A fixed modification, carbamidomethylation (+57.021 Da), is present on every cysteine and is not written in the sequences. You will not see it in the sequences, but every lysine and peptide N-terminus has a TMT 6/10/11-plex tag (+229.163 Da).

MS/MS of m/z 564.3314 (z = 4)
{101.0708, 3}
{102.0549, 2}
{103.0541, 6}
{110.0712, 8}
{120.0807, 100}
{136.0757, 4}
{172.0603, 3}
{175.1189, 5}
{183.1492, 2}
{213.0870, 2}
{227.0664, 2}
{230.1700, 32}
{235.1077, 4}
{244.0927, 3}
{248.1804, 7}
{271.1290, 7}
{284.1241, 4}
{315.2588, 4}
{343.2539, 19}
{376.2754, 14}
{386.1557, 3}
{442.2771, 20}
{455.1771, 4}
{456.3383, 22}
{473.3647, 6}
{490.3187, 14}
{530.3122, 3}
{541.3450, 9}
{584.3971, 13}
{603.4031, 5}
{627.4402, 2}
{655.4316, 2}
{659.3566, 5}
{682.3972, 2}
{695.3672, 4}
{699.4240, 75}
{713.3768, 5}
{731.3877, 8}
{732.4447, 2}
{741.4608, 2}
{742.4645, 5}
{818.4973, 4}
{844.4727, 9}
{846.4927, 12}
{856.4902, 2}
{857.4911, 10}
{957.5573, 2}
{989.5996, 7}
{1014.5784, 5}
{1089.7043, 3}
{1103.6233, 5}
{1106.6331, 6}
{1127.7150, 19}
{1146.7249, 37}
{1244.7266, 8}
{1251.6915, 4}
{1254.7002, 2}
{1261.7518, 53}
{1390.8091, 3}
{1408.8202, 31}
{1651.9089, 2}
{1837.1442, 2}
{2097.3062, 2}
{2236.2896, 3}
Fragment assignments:
* 376.2754 = y1 +K
* 490.3187 = y2 +N
* 603.4031 = y3 +L
* 732.4447 = y4 +E
* 1089.7043 = y5 +K
* 1146.7249 = y6 +G
* 1261.7518 = y7 +N(deam)
* 1408.8202 = y8 +F
* 343.2539 = b1 +L
* 456.3383 = b2 +L
* 584.3971 = b3 +Q
* 699.4240 = b4 +D
* 846.4927 = b5 +F
* 1651.9089 = b10
* 1244.7266 = y7-NH3
* 1390.8091 = y8-H2O
* 682.3972 = b4-NH3
* 315.2588 = a1
* 818.4973 = a5
* 244.0927 = int QD
* 530.3122 = int N(deam)GK
* 659.3566 = int N(deam)GKE
* 101.0708 = Q immonium
* 102.0549 = E immonium
* 120.0807 = F immonium
* 230.1700 = tag ion
Best match: LLQDFFN(deam)GKELNK
Est. probability: 98%
Matched intensity: 70%
Bonds covered: 12 of 12
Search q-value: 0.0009
Order taken from the database: none

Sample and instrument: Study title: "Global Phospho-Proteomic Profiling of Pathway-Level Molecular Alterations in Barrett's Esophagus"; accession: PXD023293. The sample is from Homo sapiens. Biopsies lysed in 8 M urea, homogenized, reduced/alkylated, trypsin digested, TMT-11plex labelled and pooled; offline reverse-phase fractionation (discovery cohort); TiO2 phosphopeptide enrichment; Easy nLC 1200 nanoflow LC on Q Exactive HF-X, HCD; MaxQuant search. Experimental condition: material: esophageal biopsy; multiplexed: Barrett's esophagus, paired adjacent normal and non-Barrett's control biopsies. Digestion of the proteins employed trypsin. The data come from Q Exactive HF-X. Fragments with a clear isotope pattern were recalculated as singly charged ions.